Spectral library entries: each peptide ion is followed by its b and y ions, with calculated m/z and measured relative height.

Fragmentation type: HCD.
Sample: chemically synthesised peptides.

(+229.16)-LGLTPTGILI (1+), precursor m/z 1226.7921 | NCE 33
343.254 36 b1
400.276 34 b2
513.360 94 b3
613.392 20 y6
614.407 100 b4
711.460 10 b5
812.508 22 b6
869.529 42 b7
982.613 52 b8
1095.698 31 b9

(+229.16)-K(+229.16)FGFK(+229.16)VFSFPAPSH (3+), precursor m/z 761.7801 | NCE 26
156.077 61 y1
243.109 6 y2
340.162 78 y3
411.199 4 y4
508.251 22 y5
587.428 2 b1
655.320 3 y6
697.960 7 b6(2+)
742.352 2 y7
771.494 9 b7(2+)
815.010 16 b8(2+)
848.956 1 y13(2+)
888.544 49 b9(2+)
937.071 6 b10(2+)
972.589 100 b11(2+)
988.489 1 y9
1064.632 39 b13(2+)

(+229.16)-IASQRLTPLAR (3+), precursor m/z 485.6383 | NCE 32
175.119 66 y1
228.650 10 y4(2+)
246.156 5 y2
279.174 2 y5(2+)
343.254 13 b1
359.240 3 y3
393.245 35 b5(2+)
413.767 2 y7(2+)
414.291 24 b2
449.787 7 b6(2+)
456.293 80 y4
477.796 7 y8(2+)
500.311 59 b7(2+)
501.323 29 b3
521.312 5 y9(2+)
548.837 4 b8(2+)
556.830 36 y10(2+)
557.341 57 y5
605.379 100 b9(2+)
629.382 16 b4
640.898 92 b10(2+)
670.425 52 y6

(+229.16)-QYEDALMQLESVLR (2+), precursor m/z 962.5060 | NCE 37
175.119 71 y1
288.203 13 y2
358.229 76 b1
474.303 49 y4
521.292 26 b2
603.346 13 y5
650.335 22 b3
765.362 89 b4
836.399 60 b5
844.489 13 y7
949.483 83 b6
975.529 20 y8
1080.523 36 b7
1088.613 16 y9
1159.650 100 y10
1208.582 28 b8
1274.677 33 y11
1321.666 9 b9
1403.720 21 y12
1566.783 49 y13